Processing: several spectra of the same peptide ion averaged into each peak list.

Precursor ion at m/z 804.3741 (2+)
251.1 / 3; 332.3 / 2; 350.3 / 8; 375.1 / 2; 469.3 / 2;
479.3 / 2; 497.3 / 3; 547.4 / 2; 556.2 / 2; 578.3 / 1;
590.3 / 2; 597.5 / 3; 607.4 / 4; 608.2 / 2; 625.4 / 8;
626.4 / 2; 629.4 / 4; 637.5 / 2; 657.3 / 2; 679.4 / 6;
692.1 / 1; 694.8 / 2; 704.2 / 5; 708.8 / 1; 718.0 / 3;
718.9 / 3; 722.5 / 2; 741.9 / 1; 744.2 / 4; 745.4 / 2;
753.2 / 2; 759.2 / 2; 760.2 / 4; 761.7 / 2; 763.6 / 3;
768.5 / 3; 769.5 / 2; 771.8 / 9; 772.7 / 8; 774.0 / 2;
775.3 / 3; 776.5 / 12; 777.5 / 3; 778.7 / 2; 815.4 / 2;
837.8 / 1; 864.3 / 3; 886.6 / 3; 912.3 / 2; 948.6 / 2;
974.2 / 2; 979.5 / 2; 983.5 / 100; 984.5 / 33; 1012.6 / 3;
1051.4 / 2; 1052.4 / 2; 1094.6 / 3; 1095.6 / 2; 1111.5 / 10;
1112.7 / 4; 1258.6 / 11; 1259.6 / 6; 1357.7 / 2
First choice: SYVFQPAADYSTMK (0.99)
PTMs: none | Molecular formula: C73H106N16O23S | Matched intensity: 73% | Cleavages seen: 7 of 13 | From protein: Protein transport protein sec23-2 (sec232, O94672) | Location: 180-193 | Residues whose order the peaks leave open: S1-Y2, Y10-K14
Ion assignments:
251.1: b2
350.3: b3
479.3: b4-H2O
497.3: b4
597.5: a5
607.4: b5-H2O
625.4: b5
626.4: b5 M+1
629.4: y5
679.4: y12++
722.5: b6
744.2: y6
775.3: b7-H2O
776.5: b7-NH3
777.5: b7-NH3 M+1
864.3: b8
886.6: y8
979.5: b9
983.5: y9
984.5: y9 M+1
1094.6: y10-NH3
1095.6: y10-NH3 M+1
1111.5: y10
1112.7: y10 M+1
1258.6: y11
1259.6: y11 M+1
1357.7: y12

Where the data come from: The biological material was derived from Schizosaccharomyces pombe. The data were collected using CID fragmentation. The fragment scans are low resolution (about ±0.5 m/z).